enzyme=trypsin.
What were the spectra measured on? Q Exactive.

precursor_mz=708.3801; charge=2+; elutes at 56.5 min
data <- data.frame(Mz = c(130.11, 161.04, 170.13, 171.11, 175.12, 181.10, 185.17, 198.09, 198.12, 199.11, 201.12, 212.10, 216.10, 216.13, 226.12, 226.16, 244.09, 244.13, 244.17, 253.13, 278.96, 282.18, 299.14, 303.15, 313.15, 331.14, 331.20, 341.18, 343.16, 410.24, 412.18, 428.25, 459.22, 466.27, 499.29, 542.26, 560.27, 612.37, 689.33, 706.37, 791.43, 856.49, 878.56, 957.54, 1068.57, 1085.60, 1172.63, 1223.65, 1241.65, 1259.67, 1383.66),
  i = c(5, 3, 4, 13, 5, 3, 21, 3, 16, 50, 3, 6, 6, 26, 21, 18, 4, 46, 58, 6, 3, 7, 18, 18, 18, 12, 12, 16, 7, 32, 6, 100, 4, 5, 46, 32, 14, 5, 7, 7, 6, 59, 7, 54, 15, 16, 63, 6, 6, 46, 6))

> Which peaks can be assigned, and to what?
* 428.25 = y4
* 1172.63 = y11
* 856.49 = y8
* 244.17 = y2
* 957.54 = y9
* 499.29 = y5
* 1259.67 = y12
* 244.13 = b2
* 410.24 = y4-H2O
* 542.26 = b5-H2O
* 216.13 = a2
* 226.12 = b2-H2O
* 226.16 = y2-H2O
* 313.15 = b3-H2O
* 1085.60 = y10
* 1068.57 = y10-NH3
* 560.27 = b5
* 331.20 = y3
* 689.33 = b6-H2O
* 282.18 = int PLA
* 1241.65 = y12-H2O
* 216.10 = int SQ
* 466.27 = int PLAPS
* 612.37 = y6
* 459.22 = b4
* 198.09 = int SQ-H2O

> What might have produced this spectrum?
- [+57.0215]-VSSQTFPLAPSPK (fairly high)

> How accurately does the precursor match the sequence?
The calculated m/z equals 708.3801; accordingly, the error equals 0.0 ppm.

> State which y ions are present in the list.
y2, y3, y4, y5, y6, y8, y9, y10, y11 and y12.

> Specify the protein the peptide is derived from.
ATP synthase F(0) complex subunit 8 (Mtatp8, P03930), residues 28 to 40; it is shared, with other genes numbering 1.